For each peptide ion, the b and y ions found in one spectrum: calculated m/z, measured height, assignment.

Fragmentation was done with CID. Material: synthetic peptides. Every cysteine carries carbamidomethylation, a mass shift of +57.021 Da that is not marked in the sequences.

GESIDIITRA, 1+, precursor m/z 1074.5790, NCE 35
{347.204, 2} "y3"
{387.187, 1} "b4"
{460.288, 5} "y4"
{502.214, 12} "b5"
{573.372, 100} "y5"
{615.298, 5} "b6"
{688.399, 3} "y6"
{728.383, 4} "b7"
{801.483, 2} "y7"
{829.430, 2} "b8"
{888.515, 64} "y8"
{985.531, 26} "b9"
{1017.557, 1} "y9"

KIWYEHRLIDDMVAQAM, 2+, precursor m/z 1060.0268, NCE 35
{349.154, 1} "y3"
{420.191, 1} "y4"
{428.266, 1} "b3"
{519.260, 2} "y5"
{591.329, 3} "b4"
{620.353, 2} "b9 2+"
{650.300, 3} "y6"
{677.867, 2} "b10 2+"
{700.345, 1} "y12 2+"
{720.372, 5} "b5"
{735.380, 7} "b11 2+"
{765.327, 5} "y7"
{800.901, 9} "b12 2+"
{846.398, 2} "y14 2+"
{850.435, 43} "b13 2+"
{857.430, 5} "b6"
{880.354, 2} "y8"
{885.953, 32} "b14 2+"
{939.437, 8} "y15 2+"
{949.983, 77} "b15 2+"
{985.501, 100} "b16 2+"
{993.438, 4} "y9"
{1013.532, 8} "b7"
{1106.522, 1} "y10"
{1126.616, 4} "b8"
{1239.700, 19} "b9"
{1262.623, 7} "y11"
{1354.727, 28} "b10"
{1399.682, 11} "y12"
{1469.754, 21} "b11"
{1528.725, 3} "y13"
{1600.794, 4} "b12"
{1691.788, 2} "y14"
{1699.862, 8} "b13"
{1770.900, 6} "b14"
{1877.867, 1} "y15"

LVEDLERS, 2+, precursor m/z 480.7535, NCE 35
{213.160, 32} "b2"
{252.642, 1} "y4 2+"
{262.151, 5} "y2"
{310.156, 1} "y5 2+"
{342.202, 6} "b3"
{374.677, 3} "y6 2+"
{391.194, 11} "y3"
{424.211, 2} "y7 2+"
{428.232, 21} "b7 2+"
{457.229, 4} "b4"
{504.278, 6} "y4"
{570.313, 5} "b5"
{619.305, 18} "y5"
{699.356, 2} "b6"
{748.347, 100} "y6"
{847.416, 4} "y7"
{855.457, 2} "b7"

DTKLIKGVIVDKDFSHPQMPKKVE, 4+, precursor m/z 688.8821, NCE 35
{200.795, 3} "y5 3+"
{217.082, 3} "b2"
{233.818, 1} "b6 3+"
{247.129, 7} "y2"
{252.163, 1} "y4 2+"
{252.825, 15} "b7 3+"
{285.848, 2} "b8 3+"
{286.176, 2} "b5 2+"
{287.162, 1} "y7 3+"
{319.513, 1} "y8 3+"
{345.177, 6} "b3"
{350.224, 1} "b6 2+"
{365.199, 2} "y9 3+"
{366.210, 11} "y6 2+"
{375.224, 10} "y3"
{394.210, 1} "y10 3+"
{394.908, 2} "b11 3+"
{428.269, 5} "b8 2+"
{430.239, 6} "y7 2+"
{437.606, 3} "b12 3+"
{443.232, 5} "y11 3+"
{458.261, 22} "b4"
{478.765, 64} "y8 2+"
{481.575, 5} "y12 3+"
{503.319, 7} "y4"
{524.273, 28} "y13 3+"
{524.971, 11} "b14 3+"
{534.345, 10} "b10 2+"
{547.295, 12} "y9 2+"
{562.615, 15} "y14 3+"
{571.345, 23} "b5"
{590.811, 13} "y10 2+"
{591.858, 8} "b11 2+"
{595.638, 26} "y15 3+"
{599.668, 6} "b16 3+"
{600.372, 50} "y5"
{633.333, 31} "y16 3+"
{655.906, 42} "b12 2+"
{664.345, 38} "y11 2+"
{666.356, 25} "y17 3+"
{685.363, 1} "y18 3+"
{699.440, 7} "b6"
{713.419, 21} "b13 2+"
{718.386, 11} "b19 3+"
{721.858, 57} "y12 2+"
{728.061, 36} "y19 3+"
{731.412, 22} "y6"
{750.737, 9} "b20 3+"
{756.461, 7} "b7"
{765.756, 64} "y20 3+"
{785.906, 22} "y13 2+"
{793.435, 23} "b21 3+"
{803.451, 23} "y21 3+"
{830.469, 21} "b15 2+"
{843.419, 58} "y14 2+"
{846.149, 23} "y22 3+"
{855.530, 18} "b8"
{859.471, 18} "y7"
{869.156, 30} "b23 3+"
{879.831, 3} "y23 3+"
{892.954, 50} "y15 2+"
{898.999, 100} "b16 2+"
{947.525, 9} "b17 2+"
{949.496, 22} "y16 2+"
{956.523, 22} "y8"
{968.614, 15} "b9"
{999.030, 3} "y17 2+"
{1011.555, 15} "b18 2+"
{1027.541, 16} "y18 2+"
{1067.682, 11} "b10"
{1077.075, 6} "b19 2+"
{1091.588, 3} "y19 2+"
{1093.582, 3} "y9"
{1125.601, 18} "b20 2+"
{1148.130, 2} "y20 2+"
{1180.614, 2} "y10"
{1182.709, 10} "b11"
{1189.649, 3} "b21 2+"
{1204.672, 1} "y21 2+"
{1253.696, 1} "b22 2+"
{1268.720, 1} "y22 2+"
{1310.804, 1} "b12"
{1327.683, 1} "y11"
{1425.831, 1} "b13"
{1442.710, 1} "y12"
{1659.932, 1} "b15"
{1796.990, 1} "b16"

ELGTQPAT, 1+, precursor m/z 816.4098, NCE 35
{243.134, 1} "b2"
{288.155, 24} "y3"
{300.155, 1} "b3"
{401.203, 3} "b4"
{416.214, 13} "y4"
{517.262, 2} "y5"
{529.262, 100} "b5"
{574.283, 8} "y6"
{626.314, 4} "b6"
{687.367, 1} "y7"
{697.352, 36} "b7"

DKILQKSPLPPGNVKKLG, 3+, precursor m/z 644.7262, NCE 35
{189.123, 1} "y2"
{223.160, 1} "y4 2+"
{235.652, 1} "b4 2+"
{244.129, 5} "b2"
{317.218, 4} "y3"
{357.213, 13} "b3"
{358.227, 5} "y7 2+"
{406.753, 12} "y8 2+"
{407.245, 12} "b7 2+"
{445.313, 4} "y4"
{455.279, 100} "y9 2+"
{455.771, 70} "b8 2+"
{470.297, 10} "b4"
{512.313, 19} "b9 2+"
{544.382, 6} "y5"
{560.348, 19} "y11 2+"
{560.840, 19} "b10 2+"
{598.356, 20} "b5"
{603.864, 8} "y12 2+"
{609.366, 13} "b11 2+"
{658.425, 4} "y6"
{667.911, 13} "y13 2+"
{715.446, 7} "y7"
{726.451, 10} "b6"
{731.941, 10} "y14 2+"
{744.433, 5} "b14 2+"
{788.483, 46} "y15 2+"
{808.480, 18} "b15 2+"
{812.499, 32} "y8"
{813.483, 18} "b7"
{845.025, 38} "y16 2+"
{872.528, 16} "b16 2+"
{909.552, 36} "y9"
{910.536, 20} "b8"
{1022.636, 2} "y10"
{1023.620, 47} "b9"
{1119.688, 2} "y11"
{1120.672, 2} "b10"
{1206.720, 1} "y12"
{1217.725, 1} "b11"